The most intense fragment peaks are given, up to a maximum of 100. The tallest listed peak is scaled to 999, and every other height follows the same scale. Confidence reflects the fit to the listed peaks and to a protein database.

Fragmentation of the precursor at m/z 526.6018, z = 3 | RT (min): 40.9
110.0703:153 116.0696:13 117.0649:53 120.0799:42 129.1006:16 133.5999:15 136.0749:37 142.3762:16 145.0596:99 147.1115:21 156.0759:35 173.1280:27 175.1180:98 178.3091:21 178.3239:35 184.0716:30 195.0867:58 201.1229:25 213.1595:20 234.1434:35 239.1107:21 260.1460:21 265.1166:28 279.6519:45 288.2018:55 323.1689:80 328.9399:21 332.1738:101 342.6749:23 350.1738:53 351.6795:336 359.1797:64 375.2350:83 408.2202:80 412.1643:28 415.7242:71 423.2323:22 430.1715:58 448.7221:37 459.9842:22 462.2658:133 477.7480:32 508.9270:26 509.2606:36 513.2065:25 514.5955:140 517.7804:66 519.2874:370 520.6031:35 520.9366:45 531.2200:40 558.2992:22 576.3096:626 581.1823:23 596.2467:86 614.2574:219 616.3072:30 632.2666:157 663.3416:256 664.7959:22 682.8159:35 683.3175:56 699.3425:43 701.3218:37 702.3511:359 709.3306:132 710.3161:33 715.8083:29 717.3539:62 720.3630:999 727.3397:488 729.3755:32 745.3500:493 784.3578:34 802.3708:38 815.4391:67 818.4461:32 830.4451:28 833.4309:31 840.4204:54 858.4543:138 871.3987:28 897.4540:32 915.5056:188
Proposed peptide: EYHTTLIGSGGSSIR
Estimated probability: 99%
PTMs: none
Molecular formula: C67H108N20O24
Calculated monoisotopic mass: 1576.7845 Da
Error: -0.6 ppm
Explained intensity: 69%
Bonds covered: 12 of 14
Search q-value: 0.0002
Residues the ladder does not order: E1-H3
Peak identities: 110.0703 -> imm(H), 117.0649 -> internal-GS-CO, 136.0749 -> imm(Y), 145.0596 -> internal-GS, 173.1280 -> internal-SI-CO, 175.1180 -> y1+, 201.1229 -> internal-SI, 260.1460 -> y5++, 265.1166 -> a2+, 279.6519 -> y6-H2O++, 288.2018 -> y2+, 323.1689 -> y7-H2O++, 332.1738 -> y7++, 351.6795 -> y8-H2O++, 375.2350 -> y3+, 408.2202 -> y9-H2O++, 412.1643 -> b3-H2O+, 430.1715 -> b3+, 462.2658 -> y4+, 513.2065 -> b4-H2O+, 519.2874 -> y5+, 520.6031 -> precursor-H2O+++, 520.9366 -> precursor-H2O+++ iso1, 531.2200 -> b4+, 558.2992 -> y6-H2O+, 576.3096 -> y6+, 614.2574 -> b5-H2O+, 632.2666 -> b5+, 663.3416 -> y7+, 717.3539 -> a6+, 720.3630 -> y8+, 727.3397 -> b6-H2O+, 745.3500 -> b6+, 815.4391 -> y9-H2O+, 840.4204 -> b7-H2O+

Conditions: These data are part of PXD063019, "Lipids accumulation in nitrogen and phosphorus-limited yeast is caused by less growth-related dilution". The study covers Yarrowia lipolytica and Rhodotorula toruloides. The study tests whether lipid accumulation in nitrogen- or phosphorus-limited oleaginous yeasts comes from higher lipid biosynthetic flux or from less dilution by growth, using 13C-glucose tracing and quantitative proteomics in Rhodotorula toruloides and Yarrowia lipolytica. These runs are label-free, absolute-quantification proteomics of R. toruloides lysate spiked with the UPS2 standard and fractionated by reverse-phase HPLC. Experimental condition: strain: IFO0880; material: cells; method: label-free data-dependent acquisition, Orbitrap Fusion Lumos. Proteolysis: trypsin. Frag. method: HCD.